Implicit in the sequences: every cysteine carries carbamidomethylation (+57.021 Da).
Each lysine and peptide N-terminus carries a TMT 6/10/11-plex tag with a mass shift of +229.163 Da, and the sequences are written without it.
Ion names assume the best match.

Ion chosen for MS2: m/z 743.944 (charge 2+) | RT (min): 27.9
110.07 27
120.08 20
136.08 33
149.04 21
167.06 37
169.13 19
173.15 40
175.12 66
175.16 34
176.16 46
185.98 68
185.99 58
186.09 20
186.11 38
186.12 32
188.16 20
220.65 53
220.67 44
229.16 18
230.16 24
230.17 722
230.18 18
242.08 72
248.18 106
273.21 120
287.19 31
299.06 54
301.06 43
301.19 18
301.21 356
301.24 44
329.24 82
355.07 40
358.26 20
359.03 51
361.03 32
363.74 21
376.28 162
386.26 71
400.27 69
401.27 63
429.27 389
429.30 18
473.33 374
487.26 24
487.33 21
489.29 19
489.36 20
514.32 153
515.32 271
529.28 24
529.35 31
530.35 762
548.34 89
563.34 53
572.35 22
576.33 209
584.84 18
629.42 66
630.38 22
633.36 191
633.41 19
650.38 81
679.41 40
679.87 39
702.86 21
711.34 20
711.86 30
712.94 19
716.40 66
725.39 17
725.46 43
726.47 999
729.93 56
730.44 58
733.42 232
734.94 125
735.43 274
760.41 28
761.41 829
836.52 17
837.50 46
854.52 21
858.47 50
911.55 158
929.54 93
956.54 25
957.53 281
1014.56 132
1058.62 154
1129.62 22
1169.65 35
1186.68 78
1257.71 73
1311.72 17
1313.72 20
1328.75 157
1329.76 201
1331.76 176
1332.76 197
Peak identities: [(120.08, "immonium F"), (186.09, "internal GQ"), (230.17, "cleaved tag"), (273.21, "a1"), (301.21, "b1"), (358.26, "y1-18"), (363.74, "y5(2+)"), (376.28, "y1"), (401.27, "a2"), (429.27, "b2"), (473.33, "y2"), (530.35, "y3"), (548.34, "a3"), (576.33, "b3"), (629.42, "y4"), (633.36, "b4"), (726.47, "y5"), (733.42, "a5"), (734.94, "precursor-18(2+)"), (735.43, "precursor-17(2+)"), (761.41, "b5"), (837.50, "y6-17"), (854.52, "y6"), (858.47, "b6"), (911.55, "y7"), (929.54, "a7"), (957.53, "b7"), (1014.56, "b8"), (1058.62, "y8"), (1169.65, "y9-17"), (1186.68, "y9")]
What it could be:
* AQFGQPVGPK, probability 0.99
Modifications: only the fixed ones
Monoisotopic mass: 1485.8709 Da
Share of listed intensity explained: 67%
Backbone bonds with an ion: 9 of 9
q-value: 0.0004
Measured neutral mass: 1485.873 Da
Cleavage: one end was not made by the enzyme
Residues the ladder does not order: none

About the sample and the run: Sample source (organism): Oceanidesulfovibrio marinus. Sample conditions: run type: fraction series; strain: CS1; material: cells. The proteins had been digested by trypsin. Precursors were fragmented using HCD; instrument: Q Exactive Plus.